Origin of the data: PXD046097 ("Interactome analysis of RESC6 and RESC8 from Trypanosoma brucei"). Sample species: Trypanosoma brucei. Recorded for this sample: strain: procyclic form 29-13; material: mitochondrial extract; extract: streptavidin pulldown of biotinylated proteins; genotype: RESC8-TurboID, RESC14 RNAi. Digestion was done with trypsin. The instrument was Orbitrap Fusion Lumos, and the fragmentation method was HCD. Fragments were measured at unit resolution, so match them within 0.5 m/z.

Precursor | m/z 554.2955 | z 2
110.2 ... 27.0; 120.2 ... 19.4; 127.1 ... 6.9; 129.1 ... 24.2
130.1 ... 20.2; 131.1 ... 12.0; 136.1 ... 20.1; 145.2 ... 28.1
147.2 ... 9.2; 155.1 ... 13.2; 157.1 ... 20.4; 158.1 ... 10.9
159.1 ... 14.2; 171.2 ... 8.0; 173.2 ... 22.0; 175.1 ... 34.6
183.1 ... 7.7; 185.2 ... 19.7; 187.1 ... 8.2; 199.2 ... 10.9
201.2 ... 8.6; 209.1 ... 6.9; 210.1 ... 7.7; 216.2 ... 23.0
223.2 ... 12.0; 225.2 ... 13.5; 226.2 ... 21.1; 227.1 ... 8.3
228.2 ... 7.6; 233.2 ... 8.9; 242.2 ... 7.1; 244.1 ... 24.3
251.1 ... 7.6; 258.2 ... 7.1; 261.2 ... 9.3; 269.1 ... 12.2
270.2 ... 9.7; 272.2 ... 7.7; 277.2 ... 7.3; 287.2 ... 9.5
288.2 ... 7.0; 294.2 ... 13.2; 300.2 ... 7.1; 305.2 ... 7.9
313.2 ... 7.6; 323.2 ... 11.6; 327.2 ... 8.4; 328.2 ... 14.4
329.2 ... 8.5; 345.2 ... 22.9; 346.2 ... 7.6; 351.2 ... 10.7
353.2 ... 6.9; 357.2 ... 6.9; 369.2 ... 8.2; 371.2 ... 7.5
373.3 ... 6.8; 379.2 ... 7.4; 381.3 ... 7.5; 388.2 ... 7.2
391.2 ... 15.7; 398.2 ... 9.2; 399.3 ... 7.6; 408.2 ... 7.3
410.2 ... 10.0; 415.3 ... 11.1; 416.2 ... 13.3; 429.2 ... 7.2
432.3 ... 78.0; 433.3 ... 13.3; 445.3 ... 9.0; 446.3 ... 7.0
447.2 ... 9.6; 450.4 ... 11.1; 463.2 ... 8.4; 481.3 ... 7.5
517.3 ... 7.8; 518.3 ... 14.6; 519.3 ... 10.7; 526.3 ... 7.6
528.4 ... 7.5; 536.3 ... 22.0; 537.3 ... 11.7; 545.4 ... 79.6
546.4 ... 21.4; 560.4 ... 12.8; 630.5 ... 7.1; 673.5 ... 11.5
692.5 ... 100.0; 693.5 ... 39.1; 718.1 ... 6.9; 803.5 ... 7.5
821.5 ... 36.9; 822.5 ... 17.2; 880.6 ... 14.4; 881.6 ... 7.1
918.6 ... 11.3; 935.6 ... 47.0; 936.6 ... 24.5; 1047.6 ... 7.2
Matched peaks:
- 175.1: y1
- 288.2: y2
- 345.2: y3
- 432.3: y4
- 692.5: y6
- 821.5: y7
- 935.6: y8
- 173.2: b2
- 287.2: b3
- 416.2: b4
- 157.1: y1-H2O
- 415.3: y4-NH3
- 528.4: y5-NH3
- 918.6: y8-NH3
- 155.1: b2-H2O
- 269.1: b3-H2O
- 398.2: b4-H2O
- 145.2: a2
- 388.2: a4
- 120.2: imm(F)
- 433.3: y4+i
- 693.5: y6+i
- 822.5: y7+i
- 936.6: y8+i
Sequence: ATNEFISGIR
Reliability: 0.99
Not ruled out: nothing close
Modified residues: none; Theoretical neutral mass: 1106.5720 Da; Mass error: +4.0 ppm; Bonds covered: 7 of 9; Protein: Multidrug resistance protein A (Tb08.26N11.730, Q581W6)